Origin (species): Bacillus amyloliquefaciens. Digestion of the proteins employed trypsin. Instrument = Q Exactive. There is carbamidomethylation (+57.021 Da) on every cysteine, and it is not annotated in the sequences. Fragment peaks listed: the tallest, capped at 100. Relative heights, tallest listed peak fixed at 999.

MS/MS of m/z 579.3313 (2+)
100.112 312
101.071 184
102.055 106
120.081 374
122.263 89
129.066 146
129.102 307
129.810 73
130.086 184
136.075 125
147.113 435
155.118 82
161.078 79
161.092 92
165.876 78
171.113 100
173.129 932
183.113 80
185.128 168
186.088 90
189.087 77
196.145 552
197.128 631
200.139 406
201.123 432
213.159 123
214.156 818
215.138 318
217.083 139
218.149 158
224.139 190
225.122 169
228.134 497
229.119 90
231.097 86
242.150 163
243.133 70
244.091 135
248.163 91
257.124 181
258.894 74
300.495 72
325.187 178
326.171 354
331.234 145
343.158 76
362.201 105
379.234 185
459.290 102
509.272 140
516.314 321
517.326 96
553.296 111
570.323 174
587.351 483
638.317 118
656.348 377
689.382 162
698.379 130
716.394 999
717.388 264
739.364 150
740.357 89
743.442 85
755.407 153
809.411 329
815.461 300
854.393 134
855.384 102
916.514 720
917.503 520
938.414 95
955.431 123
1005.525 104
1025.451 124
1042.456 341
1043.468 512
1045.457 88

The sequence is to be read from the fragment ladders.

For the precursor at m/z 579.3313 in charge state 2+, the neutral mass is 1156.648 Da.

With water plus a proton (19.018) as the starting point, the y ladder from the C-terminus reads:
y1 147.113: +128.095 = K
y2 218.149: +71.036 = A
y3 331.234: +113.085 = L/I
y4 459.290: +128.056 = Q
y5 516.314: +57.024 = G
y6 587.351: +71.037 = A
y7 716.394: +129.043 = E
y8 815.461: +99.067 = V
y9 916.514: +101.053 = T
The gap from the last y ion to the whole peptide (MH+) is 241.14, which corresponds to maybe L/I + Q; order not shown

Putting the steps together: <gap 241.14>TVEAGQLAK. This is not a full sequence. Leu and Ile weigh the same, so both are written L.

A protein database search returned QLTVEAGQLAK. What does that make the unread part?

- QL: calculated 241.143, observed 241.14
Total: 1156.645 Da calculated, 1156.648 Da from the precursor.

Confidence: near certain
Fragment assignments: 147.11 = y1 | 218.15 = y2 | 331.23 = y3 | 459.29 = y4 | 516.31 = y5 | 587.35 = y6 | 716.39 = y7 | 815.46 = y8 | 916.51 = y9 | 242.15 = b2 | 129.10 = y1-H2O | 130.09 = y1-NH3 | 200.14 = y2-H2O | 201.12 = y2-NH3 | 698.38 = y7-H2O | 224.14 = b2-H2O | 225.12 = b2-NH3 | 325.19 = b3-H2O | 326.17 = b3-NH3 | 553.30 = b5-H2O | 809.41 = b8-H2O | 101.07 = a1 | 214.16 = a2 | 570.32 = p-H2O(2+) | 257.12 = int. AGQ | 102.06 = immonium E